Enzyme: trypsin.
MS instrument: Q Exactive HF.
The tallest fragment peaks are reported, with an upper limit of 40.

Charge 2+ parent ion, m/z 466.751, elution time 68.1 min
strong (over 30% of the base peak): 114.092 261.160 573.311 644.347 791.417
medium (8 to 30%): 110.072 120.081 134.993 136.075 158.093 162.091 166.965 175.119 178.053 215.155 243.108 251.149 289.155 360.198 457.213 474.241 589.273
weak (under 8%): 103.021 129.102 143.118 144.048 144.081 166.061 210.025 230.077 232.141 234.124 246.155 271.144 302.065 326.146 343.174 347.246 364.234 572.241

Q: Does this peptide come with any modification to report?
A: Yes, it bears acetylation on the N-terminus.

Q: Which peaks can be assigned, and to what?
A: a1 114.092, immonium F 120.081, y1-17 158.093, y1 175.119, y2 232.141, internal NQ 243.108, a2 261.160, b2-18 271.144, b2 289.155, y3-17 343.174, y4-17 457.213, y4 474.241, y6 644.347, y7 791.417

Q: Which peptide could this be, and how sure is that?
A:
- [Acetyl]-VFAVNQGR	high

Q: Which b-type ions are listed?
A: b2.

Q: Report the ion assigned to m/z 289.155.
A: m/z 289.155 is identified as b2, representing the first 2 residues (VF), charge 1+.

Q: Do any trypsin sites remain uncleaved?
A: No site was missed.